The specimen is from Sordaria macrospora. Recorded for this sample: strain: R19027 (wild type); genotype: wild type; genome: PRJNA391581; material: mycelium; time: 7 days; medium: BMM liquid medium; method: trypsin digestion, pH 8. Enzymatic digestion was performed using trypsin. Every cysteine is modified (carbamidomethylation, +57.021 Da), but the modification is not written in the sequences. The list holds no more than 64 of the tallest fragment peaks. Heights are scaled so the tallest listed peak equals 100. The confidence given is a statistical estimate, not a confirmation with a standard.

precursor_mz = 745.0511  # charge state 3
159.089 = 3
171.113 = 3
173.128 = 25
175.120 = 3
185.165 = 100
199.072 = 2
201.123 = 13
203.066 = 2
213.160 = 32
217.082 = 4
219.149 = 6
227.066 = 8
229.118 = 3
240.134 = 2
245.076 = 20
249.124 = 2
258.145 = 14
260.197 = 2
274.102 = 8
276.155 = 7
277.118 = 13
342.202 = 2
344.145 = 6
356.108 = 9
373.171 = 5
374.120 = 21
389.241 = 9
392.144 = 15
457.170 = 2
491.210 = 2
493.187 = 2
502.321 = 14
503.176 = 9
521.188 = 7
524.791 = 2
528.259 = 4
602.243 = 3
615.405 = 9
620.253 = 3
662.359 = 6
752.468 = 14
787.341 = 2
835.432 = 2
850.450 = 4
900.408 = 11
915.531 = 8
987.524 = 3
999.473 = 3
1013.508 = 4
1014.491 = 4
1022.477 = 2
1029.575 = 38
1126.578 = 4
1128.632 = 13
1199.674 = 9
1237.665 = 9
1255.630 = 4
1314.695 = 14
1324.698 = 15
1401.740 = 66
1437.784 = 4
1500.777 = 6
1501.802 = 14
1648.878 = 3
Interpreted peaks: a2 = 185.165, y12 = 1401.740, y8 = 1029.575, b2 = 213.160, int. EDE = 374.120, int. ED = 245.076, int. DEF = 392.144, y4 = 502.321, y11 = 1314.695, y2-H2O = 258.145, y6 = 752.468, y9 = 1128.632, int. EF = 277.118, int. VE-CO = 201.123, int. EDE-H2O = 356.108, y5 = 615.405, y3 = 389.241, y10 = 1199.674, int. SDA = 274.102, y7 = 915.531, int. ED-H2O = 227.066, y2 = 276.155, int. EDEF = 521.188, int. VED = 344.145, int. VSDA = 373.171, int. ED-CO = 217.082, int. NYHI = 528.259, int. VE = 229.118, int. AV = 171.113, b3 = 342.202, int. EF-CO = 249.124, int. DEFV = 491.210, int. SD = 203.066
Hits:
* LVEDEFVSDAVNYHILLEK - 99%
PTMs: none; Elemental formula: C102H157N23O33; Calculated mass: 2232.1314 Da; Error: +0.0 ppm; Intensity explained: 75%; Bonds covered: 13 of 18; Protein: BTB domain-containing protein (SMACR_02907, A0A8S8ZYY8); Location: 649-667; Order not fixed by the main ion series: L1-V2, D4-V7, E18-K19